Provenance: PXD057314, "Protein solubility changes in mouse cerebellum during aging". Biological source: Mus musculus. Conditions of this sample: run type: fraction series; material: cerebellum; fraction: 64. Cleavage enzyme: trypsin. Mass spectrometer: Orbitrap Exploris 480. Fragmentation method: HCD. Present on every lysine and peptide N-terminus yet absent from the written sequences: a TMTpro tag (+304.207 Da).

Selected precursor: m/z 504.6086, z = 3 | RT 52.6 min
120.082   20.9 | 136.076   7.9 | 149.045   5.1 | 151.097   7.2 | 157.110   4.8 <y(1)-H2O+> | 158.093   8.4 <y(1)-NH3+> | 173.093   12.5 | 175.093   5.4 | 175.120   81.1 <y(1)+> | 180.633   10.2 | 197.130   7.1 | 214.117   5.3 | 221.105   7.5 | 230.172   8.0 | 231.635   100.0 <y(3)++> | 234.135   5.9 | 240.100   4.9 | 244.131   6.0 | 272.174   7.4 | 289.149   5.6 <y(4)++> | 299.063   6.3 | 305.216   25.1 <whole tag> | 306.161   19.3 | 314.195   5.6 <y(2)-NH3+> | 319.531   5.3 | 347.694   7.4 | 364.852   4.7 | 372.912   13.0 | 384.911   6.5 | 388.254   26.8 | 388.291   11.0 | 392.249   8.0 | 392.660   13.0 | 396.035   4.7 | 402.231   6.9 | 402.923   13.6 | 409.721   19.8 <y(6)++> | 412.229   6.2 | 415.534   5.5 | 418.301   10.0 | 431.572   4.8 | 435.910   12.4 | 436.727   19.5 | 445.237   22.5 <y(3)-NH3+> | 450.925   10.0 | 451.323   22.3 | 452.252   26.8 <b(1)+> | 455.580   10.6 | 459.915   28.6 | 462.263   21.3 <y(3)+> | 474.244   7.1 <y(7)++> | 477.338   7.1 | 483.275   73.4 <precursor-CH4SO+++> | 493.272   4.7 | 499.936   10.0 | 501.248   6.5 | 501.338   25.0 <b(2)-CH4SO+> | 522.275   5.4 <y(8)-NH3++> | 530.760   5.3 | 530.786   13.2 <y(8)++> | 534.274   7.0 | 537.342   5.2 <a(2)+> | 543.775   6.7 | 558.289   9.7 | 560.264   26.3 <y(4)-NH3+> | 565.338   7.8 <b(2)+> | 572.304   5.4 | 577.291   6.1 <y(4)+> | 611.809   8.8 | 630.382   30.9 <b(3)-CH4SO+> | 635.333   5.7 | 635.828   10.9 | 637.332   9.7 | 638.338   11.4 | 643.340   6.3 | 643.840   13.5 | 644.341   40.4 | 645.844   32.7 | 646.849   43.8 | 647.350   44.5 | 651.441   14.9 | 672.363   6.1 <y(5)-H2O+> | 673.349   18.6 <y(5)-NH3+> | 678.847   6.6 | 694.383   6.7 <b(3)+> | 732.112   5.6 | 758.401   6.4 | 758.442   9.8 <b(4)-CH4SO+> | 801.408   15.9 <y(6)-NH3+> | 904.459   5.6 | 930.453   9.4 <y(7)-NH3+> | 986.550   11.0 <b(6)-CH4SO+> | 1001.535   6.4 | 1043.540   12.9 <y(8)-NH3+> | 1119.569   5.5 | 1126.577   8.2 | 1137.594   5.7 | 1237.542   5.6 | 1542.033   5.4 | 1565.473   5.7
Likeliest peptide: M(ox)LEQLDMRR
Estimated confidence: firm, 99%
Intensity explained: 44%
Observed mass: 1510.804 Da